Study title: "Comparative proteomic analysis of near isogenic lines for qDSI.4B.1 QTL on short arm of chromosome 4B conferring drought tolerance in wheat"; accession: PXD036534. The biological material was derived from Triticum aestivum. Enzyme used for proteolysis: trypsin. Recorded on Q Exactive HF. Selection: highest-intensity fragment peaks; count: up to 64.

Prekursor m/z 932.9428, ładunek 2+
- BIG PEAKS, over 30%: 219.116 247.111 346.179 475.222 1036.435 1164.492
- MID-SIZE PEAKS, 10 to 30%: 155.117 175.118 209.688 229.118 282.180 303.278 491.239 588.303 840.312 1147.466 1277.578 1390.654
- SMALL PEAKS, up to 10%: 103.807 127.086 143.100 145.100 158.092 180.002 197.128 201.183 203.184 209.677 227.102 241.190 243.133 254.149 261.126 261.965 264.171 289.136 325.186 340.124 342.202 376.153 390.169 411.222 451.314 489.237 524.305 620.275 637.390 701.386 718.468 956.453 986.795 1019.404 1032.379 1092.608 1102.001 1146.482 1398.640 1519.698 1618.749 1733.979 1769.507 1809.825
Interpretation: M(ox)VVELIQPVAC(mmts)EQGMR
Est. probability: 99%
PTMs: oxidation on M1 and methylthio (MMTS) blocking on C11 | Precursor mass error: -0.3 ppm | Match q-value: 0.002
Matched peaks:
175.118 y1
491.239 y4
620.275 y5
840.312 y7
1036.435 y9
1164.492 y10
1277.578 y11
1390.654 y12
1519.698 y13
1618.749 y14
247.111 b2
346.179 b3
475.222 b4
588.303 b5
701.386 b6
158.092 y1-NH3
289.136 y2-NH3
1019.404 y9-NH3
1146.482 y10-H2O
1147.466 y10-NH3
282.180 b3-CH4SO
411.222 b4-CH4SO
524.305 b5-CH4SO
637.390 b6-CH4SO
219.116 a2
197.128 internal PV
229.118 internal VE
243.133 internal EL
325.186 internal QPV
342.202 internal VEL